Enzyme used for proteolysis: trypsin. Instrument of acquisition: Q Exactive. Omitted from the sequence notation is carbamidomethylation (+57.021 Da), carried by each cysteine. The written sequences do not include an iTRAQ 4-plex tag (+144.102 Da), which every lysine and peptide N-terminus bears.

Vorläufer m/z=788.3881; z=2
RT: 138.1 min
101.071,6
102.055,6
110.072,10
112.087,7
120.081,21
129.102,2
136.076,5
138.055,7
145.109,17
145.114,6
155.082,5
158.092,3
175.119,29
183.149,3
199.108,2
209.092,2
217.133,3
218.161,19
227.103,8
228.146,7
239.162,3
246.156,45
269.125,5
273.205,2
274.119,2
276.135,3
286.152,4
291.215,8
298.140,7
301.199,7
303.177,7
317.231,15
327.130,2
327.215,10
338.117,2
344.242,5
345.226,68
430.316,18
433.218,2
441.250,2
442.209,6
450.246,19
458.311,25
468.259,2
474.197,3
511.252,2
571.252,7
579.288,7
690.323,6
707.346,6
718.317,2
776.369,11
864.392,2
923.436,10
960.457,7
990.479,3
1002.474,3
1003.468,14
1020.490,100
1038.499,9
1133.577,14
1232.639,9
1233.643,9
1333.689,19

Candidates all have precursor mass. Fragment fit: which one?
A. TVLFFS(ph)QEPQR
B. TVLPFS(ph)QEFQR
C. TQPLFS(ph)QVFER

B, i.e. TVLPFS(ph)QEFQR. Matching the b and y ions to the spectrum gives 5 for A, 8 for B and 2 for C.

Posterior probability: 99%
Labelled peaks: y1 at 175.119, y2 at 303.177, y3 at 450.246, y4 at 579.288, y5 at 707.346, b1 at 246.156, b2 at 345.226, b3 at 458.311, y1-NH3 at 158.092, y2-NH3 at 286.152, y3-NH3 at 433.218, y5-NH3 at 690.323, y6-H3PO4 at 776.369, y7-H3PO4 at 923.436, y8-H3PO4 at 1020.490, y9-H3PO4 at 1133.577, y10-H3PO4 at 1232.639, b2-H2O at 327.215, a1 at 218.161, a2 at 317.231, a3 at 430.316, internal-FQ at 276.135, immonium Q at 101.071, immonium E at 102.055, immonium R-NH3 at 112.087, immonium F at 120.081, tag ion at 145.109, y10-H3PO4+i at 1233.643